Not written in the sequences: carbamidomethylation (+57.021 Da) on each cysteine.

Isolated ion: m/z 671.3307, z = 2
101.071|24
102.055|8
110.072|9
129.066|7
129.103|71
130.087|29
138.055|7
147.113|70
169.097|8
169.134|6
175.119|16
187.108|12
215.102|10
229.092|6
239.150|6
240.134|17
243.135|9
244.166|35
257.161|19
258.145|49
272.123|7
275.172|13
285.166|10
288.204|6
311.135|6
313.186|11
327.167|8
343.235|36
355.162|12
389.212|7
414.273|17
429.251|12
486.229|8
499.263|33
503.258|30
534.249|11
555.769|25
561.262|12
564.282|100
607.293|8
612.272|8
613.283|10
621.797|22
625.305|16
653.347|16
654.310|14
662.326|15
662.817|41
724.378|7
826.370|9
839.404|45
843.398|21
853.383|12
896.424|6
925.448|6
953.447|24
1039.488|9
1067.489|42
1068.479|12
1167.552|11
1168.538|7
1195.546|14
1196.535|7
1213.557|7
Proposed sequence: VN(deam)GARPGADGGNQK, probability 0.99
Monoisotopic mass: 1340.6433 Da
Intensity explained: 70%
Bond coverage: 10 of 13
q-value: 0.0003
Protein: Heat shock protein 110 (hsp-110, Q05036)
Position in protein: 466-479
Protein's organism: Caenorhabditis elegans
Measured neutral mass: 1340.647 Da
Residues whose order the peaks leave open: A4-R5, P6-A8
Fragment ions: {"101.071": "immonium Q", "129.066": "int GA", "129.103": "y1-H2O", "130.087": "y1-NH3", "147.113": "y1", "187.108": "a2", "215.102": "b2", "229.092": "int GGN", "257.161": "y2-H2O", "258.145": "y2-NH3", "272.123": "b3", "275.172": "y2", "285.166": "int GAR", "389.212": "y3", "486.229": "y5-NH3", "499.263": "b5", "503.258": "y5", "534.249": "b12++", "555.769": "y12-NH3++", "564.282": "y12++", "613.283": "y13-NH3++", "621.797": "y13++", "662.326": "p-H2O++", "662.817": "p-NH3++", "724.378": "b8", "826.370": "y9-NH3", "839.404": "b9", "843.398": "y9", "896.424": "b10", "925.448": "a11", "953.447": "b11", "1039.488": "a12", "1067.489": "b12", "1167.552": "a13", "1195.546": "b13"}

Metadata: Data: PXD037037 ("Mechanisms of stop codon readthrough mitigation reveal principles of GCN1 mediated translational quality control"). Organisms in this study: Caenorhabditis elegans and Homo sapiens. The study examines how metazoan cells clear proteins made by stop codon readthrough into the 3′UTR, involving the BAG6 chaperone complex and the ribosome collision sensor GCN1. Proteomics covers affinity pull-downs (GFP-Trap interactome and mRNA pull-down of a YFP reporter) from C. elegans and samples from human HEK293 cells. Protease for the digest: trypsin. The spectra come from Q Exactive HF, and fragmentation was by HCD.